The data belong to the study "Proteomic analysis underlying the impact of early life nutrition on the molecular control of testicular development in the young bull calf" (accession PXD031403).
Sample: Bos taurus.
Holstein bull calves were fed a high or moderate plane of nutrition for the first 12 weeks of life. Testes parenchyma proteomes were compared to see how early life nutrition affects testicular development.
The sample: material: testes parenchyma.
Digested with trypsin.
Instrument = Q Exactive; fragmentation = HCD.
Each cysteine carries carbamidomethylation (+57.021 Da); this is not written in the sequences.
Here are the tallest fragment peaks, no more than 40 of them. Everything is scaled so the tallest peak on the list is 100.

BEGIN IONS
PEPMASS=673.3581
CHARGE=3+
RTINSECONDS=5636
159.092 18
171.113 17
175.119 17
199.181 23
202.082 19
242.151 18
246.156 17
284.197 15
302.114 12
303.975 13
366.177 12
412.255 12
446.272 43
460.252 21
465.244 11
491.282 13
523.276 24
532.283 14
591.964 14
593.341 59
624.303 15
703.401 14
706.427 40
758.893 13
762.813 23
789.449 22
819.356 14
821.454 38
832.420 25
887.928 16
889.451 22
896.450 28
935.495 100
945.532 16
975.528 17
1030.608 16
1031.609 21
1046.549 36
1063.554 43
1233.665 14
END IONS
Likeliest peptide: LIQFLEEEGRTLEDVAR
Conf.: high, 90%
Runners-up: none found
PTMs: none
Molecular formula: C88H144N24O30
Error: +2.2 ppm
Explained intensity: 17%
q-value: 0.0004
Observed mass: 2017.052 Da
Interpreted peaks:
175.119	y1
199.181	a2
246.156	y2
460.252	y4
758.893	y13++
832.420	y14++
887.928	y15-NH3++
896.450	y15++
Further peaks fit a co-eluting peptide: LGLQNDLFSLAR, 2+, precursor 673.88. Ions: b2 171.113, b3 284.197, b4 412.255, y4 446.272, y5 593.341, y6 706.427, y7 821.454, y8 935.495, y9 1063.554, y11 1233.665